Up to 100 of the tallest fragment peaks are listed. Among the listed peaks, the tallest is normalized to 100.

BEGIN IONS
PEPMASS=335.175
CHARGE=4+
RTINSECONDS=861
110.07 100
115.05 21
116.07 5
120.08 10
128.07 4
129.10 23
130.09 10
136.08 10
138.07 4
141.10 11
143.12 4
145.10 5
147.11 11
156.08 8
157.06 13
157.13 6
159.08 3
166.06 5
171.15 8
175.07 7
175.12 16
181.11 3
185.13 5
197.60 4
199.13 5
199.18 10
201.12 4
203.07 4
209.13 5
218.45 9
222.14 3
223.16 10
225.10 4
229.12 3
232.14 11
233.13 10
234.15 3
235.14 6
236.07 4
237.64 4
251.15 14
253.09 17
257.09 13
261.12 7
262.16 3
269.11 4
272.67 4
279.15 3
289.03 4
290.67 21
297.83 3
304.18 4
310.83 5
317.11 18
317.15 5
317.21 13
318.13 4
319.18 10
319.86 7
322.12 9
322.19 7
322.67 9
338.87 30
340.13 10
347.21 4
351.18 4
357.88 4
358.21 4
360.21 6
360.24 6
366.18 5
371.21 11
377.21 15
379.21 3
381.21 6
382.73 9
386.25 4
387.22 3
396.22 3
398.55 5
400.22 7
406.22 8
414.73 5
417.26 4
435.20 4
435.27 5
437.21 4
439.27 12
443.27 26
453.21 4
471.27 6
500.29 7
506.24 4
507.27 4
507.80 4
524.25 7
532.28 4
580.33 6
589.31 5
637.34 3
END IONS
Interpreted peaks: immonium H = 110.07, a2 = 175.07, y1 = 175.12, b2 = 203.07, y2 2+ = 209.13, y4-CH4SO 2+ = 319.18, b3-H2O = 322.12, HLA internal = 322.19, b3 = 340.13, y4 2+ = 351.18, DHL internal = 366.18, y8 3+ = 379.21, y2 = 417.26, b4-H2O = 435.20, HLAL internal = 435.27, DHLA internal = 437.21, b4 = 453.21, y3-CH4SO = 500.29, b5-H2O = 506.24, b5 = 524.25, b6 = 637.34
Plausible peptides:
1. SDHLALHM[+15.9949]K[+114.0429]R	99%
Modifications: oxidation on M8 and a diglycine remnant of ubiquitin on K9 | Elemental formula: C55H92N20O17S | Explained intensity: 26% | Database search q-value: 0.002 | Order not fixed by the main ion series: S1-D2, H7-M8

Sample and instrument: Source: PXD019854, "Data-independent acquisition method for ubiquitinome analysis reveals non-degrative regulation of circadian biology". Sampled organism(s): Homo sapiens. Sample conditions: strain: U2OS; material: cells; treatment: MG132 (proteasome inhibitor); dose: 10 µM; time: 4 h; medium: DMEM with 10% fetal bovine serum; extract: diGly (K-ε-GG) antibody enrichment; fraction: pool P2. The sample was digested using trypsin. Note that the data were acquired on Q Exactive with HCD fragmentation.